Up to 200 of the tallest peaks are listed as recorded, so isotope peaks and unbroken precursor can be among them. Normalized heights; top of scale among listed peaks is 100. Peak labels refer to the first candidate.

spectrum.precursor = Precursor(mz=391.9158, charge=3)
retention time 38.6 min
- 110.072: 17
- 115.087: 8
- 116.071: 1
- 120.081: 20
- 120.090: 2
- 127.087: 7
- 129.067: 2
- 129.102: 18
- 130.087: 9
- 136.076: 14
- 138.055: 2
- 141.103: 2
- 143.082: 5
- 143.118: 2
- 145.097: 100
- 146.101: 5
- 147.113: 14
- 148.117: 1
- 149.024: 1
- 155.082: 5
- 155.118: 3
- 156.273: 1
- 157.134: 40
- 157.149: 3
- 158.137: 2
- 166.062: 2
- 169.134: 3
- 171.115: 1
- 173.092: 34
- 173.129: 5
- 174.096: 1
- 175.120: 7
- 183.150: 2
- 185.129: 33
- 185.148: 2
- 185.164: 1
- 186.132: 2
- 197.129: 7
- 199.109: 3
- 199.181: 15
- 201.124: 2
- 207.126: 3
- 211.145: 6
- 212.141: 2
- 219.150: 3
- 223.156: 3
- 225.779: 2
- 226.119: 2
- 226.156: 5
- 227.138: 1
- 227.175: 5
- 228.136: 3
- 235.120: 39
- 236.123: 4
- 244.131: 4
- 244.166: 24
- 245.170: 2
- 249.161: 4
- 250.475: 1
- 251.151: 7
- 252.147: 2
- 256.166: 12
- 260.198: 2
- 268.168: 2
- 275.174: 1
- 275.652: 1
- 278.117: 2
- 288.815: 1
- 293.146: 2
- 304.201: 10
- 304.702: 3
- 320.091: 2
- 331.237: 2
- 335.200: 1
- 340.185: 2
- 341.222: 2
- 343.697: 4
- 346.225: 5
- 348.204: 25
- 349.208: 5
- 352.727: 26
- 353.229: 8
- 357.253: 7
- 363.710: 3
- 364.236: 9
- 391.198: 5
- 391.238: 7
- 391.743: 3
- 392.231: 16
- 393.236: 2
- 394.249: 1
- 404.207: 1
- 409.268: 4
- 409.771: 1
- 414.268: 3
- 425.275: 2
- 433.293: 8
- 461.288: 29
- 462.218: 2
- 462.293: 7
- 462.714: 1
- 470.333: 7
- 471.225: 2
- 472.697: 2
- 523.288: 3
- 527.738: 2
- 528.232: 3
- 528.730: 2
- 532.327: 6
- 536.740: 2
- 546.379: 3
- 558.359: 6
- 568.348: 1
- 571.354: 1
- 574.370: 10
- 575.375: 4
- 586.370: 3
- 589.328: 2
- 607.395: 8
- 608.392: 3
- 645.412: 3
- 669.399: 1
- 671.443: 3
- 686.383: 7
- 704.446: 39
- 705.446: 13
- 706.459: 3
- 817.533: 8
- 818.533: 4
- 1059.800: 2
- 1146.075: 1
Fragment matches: 110.07 Imm-H; 115.09 internal AA-CO; 129.10 y1-H2O; 130.09 y1-NH3; 143.08 internal AA; 145.10 a2; 146.10 a2 13C; 147.11 y1; 148.12 y1 13C; 155.08 b2-H2O; 157.13 internal AI-CO; 158.14 internal AI-CO 13C; 173.09 b2; 174.10 b2 13C; 183.15 internal LP-CO; 185.13 internal AI; 186.13 internal AI 13C; 199.18 internal IL-CO; 207.13 internal PH-CO; 211.15 internal LP; 223.16 internal HI-CO; 226.12 b3-H2O; 226.16 y2-H2O; 227.14 y2-NH3; 227.18 internal IL; 235.12 internal PH; 236.12 internal PH 13C; 244.13 b3; 244.17 y2; 245.17 y2 13C; 251.15 internal HI; 256.17 internal AAI; 304.20 y5++; 304.70 y5++ 13C; 348.20 internal LPH; 349.21 internal LPH 13C; 352.73 y6++; 353.23 y6++ 13C; 357.25 y3; 364.24 internal HIL; 409.27 y7++; 409.77 y7++ 13C; 461.29 internal ILPH; 462.29 internal ILPH 13C; 470.33 y4; 607.40 y5; 608.39 y5 13C; 704.45 y6; 705.45 y6 13C; 817.53 y7; 818.53 y7 13C
Peptide: TAAILPHILPK 99%
Formula: C56H96N14O13
Calculated mass: 1172.7281 Da
Mass error: -2.2 ppm
Share of listed intensity explained: 71%
Bonds covered: 9 of 10
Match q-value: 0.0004
Precursor neutral mass: 1172.726 Da

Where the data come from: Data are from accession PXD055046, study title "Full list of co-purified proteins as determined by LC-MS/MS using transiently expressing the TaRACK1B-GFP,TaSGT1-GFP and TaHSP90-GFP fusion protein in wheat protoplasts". Sample organism: Triticum aestivum. Protoplasts harvested 16 h after transfection, lysed, immunoprecipitated on beads, glycine elution; SDS lysis, overnight trypsin digestion, C18 desalting; nanoLC (Easy nLC) Q Exactive LC-MS/MS, data-dependent acquisition. Protease used: trypsin. Fragmented using HCD.